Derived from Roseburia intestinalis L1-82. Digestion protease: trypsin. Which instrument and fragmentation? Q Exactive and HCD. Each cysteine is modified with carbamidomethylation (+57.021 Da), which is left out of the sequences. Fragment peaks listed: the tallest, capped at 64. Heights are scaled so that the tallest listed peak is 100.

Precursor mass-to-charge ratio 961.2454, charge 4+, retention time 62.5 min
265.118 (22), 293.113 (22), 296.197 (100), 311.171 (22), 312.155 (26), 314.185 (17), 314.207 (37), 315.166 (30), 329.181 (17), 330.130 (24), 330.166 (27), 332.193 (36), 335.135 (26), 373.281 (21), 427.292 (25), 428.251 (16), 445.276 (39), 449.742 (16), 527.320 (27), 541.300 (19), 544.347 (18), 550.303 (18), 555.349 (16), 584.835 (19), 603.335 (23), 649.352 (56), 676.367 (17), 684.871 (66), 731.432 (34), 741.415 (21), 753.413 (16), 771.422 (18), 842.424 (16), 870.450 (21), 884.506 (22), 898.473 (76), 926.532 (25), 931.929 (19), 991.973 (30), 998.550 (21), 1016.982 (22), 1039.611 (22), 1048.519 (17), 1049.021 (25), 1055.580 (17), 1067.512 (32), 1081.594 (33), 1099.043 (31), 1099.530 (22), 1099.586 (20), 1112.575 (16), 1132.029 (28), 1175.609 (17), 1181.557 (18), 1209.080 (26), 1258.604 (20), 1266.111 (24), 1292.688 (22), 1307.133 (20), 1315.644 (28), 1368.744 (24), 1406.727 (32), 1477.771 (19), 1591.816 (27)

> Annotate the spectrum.
y3 +ILK 373.28; y5 +DD 603.34; y6 +K 731.43; y11 1292.69; y12 +N 1406.73; y13 +A 1477.77; y14 +N 1591.82; y17++ +DEF 991.97; y18++ +L 1048.52; y19++ +T 1099.04; y21++ +GY 1209.08; y22++ +N 1266.11; y23++ +V 1315.64; y28+++ 1067.51; b3 +VTI 314.21; b4 +I 427.29; b5 +Q 555.35; b7 +SE 771.42; b8 +I 884.51; b9 +N 998.55; b10 +T 1099.59; y8-H2O 926.53; y9-NH3 1055.58; y23-NH3++ 1307.13; b3-H2O 296.20; b7-H2O 753.41; b10-H2O 1081.59; internal YT 265.12; internal IQS-H2O 311.17; internal SEI-H2O 312.16; internal IQS 329.18; internal SEI 330.17; internal NGY 335.14; internal NTIV 428.25; y18++ isotope 1049.02

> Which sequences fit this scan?
1. VTIIQSEINTIVNGYTLDEFNANGYQNVKDDILK | 99%

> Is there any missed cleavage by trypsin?
1 found, after K29.

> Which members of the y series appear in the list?
y3, y5, y6, y11, y12, y13, y14, y17, y18, y19, y21, y22, y23 and y28.

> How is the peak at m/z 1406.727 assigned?
Ion y12 is the peak at m/z 1406.727: the last 12 residues (NGYQNVKDDILK), charge 1+.